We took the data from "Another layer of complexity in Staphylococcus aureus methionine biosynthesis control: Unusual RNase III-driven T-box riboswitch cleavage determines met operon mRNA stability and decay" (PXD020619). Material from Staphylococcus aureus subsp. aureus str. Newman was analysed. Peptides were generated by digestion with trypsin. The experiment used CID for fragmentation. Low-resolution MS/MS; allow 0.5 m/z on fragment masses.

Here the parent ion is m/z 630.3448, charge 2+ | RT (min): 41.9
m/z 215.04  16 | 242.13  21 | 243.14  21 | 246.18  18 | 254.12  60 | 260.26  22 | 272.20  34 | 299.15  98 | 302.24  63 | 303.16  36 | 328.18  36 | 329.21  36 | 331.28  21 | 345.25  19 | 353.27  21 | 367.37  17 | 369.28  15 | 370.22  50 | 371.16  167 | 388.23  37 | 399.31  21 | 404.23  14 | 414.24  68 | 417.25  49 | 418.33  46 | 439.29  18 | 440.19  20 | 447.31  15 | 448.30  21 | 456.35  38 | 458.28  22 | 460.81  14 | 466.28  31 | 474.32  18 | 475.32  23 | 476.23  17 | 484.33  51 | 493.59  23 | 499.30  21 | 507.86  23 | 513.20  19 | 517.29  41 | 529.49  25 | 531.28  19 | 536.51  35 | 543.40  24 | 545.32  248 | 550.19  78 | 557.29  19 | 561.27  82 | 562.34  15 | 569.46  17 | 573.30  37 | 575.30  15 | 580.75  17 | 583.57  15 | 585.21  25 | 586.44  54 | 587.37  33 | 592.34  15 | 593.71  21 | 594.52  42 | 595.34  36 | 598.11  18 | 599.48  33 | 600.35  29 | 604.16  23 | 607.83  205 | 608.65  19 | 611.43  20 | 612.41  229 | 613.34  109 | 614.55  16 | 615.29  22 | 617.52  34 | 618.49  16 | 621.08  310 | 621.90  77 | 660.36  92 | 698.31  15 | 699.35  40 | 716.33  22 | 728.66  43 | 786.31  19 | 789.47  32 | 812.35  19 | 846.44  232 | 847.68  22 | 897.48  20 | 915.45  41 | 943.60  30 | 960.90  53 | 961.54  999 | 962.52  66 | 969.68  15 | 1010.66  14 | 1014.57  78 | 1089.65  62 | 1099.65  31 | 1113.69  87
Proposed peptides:
- [Carbamidomethyl]-LKDGEVSEVVK: fairly confident
PTMs: carbamidomethylation on the N-terminus | Explained intensity: 48% | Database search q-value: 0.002 | Taxon: Staphylococcus aureus | Precursor neutral mass: 1258.675 Da | Residues the ladder does not order: S7-E8
Peak labels: b2 at 299.15, y3-NH3 at 328.18, b3 at 414.24, y4-H2O at 456.35, y5-H2O at 543.40, y10++ at 545.32, y5 at 561.27, y5 13C at 562.34, p-H2O++ at 621.08, y6 at 660.36, b6 at 699.35, y7 at 789.47, y8 at 846.44, b8 at 915.45, y9 at 961.54, y9 13C at 962.52, b9 at 1014.57, y10 at 1089.65, b10 at 1113.69